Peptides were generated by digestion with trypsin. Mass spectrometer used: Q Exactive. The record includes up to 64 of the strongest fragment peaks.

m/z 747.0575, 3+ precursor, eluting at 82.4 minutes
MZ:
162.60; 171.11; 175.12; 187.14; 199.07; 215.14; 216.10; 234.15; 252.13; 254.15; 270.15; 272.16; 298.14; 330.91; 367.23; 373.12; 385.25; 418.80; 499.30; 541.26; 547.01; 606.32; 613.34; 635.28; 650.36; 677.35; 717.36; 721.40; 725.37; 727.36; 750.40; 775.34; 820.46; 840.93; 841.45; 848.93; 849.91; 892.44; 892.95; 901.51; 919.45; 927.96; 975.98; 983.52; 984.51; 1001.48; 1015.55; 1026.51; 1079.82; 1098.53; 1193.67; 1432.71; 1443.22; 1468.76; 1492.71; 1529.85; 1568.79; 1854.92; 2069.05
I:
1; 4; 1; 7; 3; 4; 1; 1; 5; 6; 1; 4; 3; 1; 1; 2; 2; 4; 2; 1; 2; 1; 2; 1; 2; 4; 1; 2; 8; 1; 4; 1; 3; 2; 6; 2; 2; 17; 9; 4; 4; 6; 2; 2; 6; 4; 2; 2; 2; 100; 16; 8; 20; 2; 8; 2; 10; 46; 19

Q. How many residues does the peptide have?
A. Its length is 20 residues.

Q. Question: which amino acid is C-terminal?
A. Lysine, i.e. K.

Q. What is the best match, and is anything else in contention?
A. AVTIASQTNC(+57.02)PLYVTRVMSK
Posterior probability: 99%

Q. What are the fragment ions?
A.
b2: 171.11
int TI-CO: 187.14
int TI: 215.14
int SQ: 216.10
y2: 234.15
b3-H2O: 254.15
b3: 272.16
b4-H2O: 367.23
y11^2: 677.35
y6: 721.40
y12-H2O^2: 725.37
y7: 820.46
y14^2: 848.93
y15^2: 892.44
y16-NH3^2: 919.45
y16^2: 927.96
y17-NH3^2: 975.98
y8: 983.52
y17^2: 984.51
y18-NH3^2: 1026.51
y10: 1193.67
y13: 1568.79
y16: 1854.92
y18: 2069.05

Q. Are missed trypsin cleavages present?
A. 1, located after R16.

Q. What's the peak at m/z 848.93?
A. The ion y14^2 gives the peak at m/z 848.93; it corresponds to the last 14 residues (QTNCPLYVTRVMSK), charge 2+.

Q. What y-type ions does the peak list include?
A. y2, y6, y7, y8, y10, y11, y13, y14, y15, y16, y17 and y18.

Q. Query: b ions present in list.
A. b2 and b3.